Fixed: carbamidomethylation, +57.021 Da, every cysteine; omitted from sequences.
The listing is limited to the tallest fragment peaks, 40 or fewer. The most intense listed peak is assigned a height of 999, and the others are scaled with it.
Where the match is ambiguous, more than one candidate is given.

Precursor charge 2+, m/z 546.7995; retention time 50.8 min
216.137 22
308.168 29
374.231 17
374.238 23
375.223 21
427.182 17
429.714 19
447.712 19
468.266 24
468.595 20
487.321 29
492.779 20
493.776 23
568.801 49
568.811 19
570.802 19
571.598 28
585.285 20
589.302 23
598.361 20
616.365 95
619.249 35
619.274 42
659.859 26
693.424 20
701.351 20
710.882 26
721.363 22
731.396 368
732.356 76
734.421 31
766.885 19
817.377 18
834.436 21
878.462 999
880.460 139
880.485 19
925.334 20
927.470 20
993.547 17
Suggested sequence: TLFDELNIK (confidence 99%)
Mods: none
Elemental formula: C50H81N11O16
Mass error: -1.7 ppm
Share of listed intensity explained: 62%
Backbone bonds with an ion: 5 of 8
Protein: H(2):CoB-CoM heterodisulfide,ferredoxin reductase subunit B (NEF87_002031, A0ABY6HQG5)
Location: 37-45
Measured neutral mass: 1091.584 Da
Residues whose order the peaks leave open: T1-L2, N7-K9
Marked peaks:
374.238,y(3)
487.321,y(4)
598.361,y(5)-H2O
616.365,y(5)
701.351,b(6)-H2O
731.396,y(6)
878.462,y(7)

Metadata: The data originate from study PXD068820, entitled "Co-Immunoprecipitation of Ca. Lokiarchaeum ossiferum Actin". The sample originates from Candidatus Lokiarchaeum ossiferum. Enzyme used for proteolysis: trypsin. Analysis was carried out on timsTOF HT.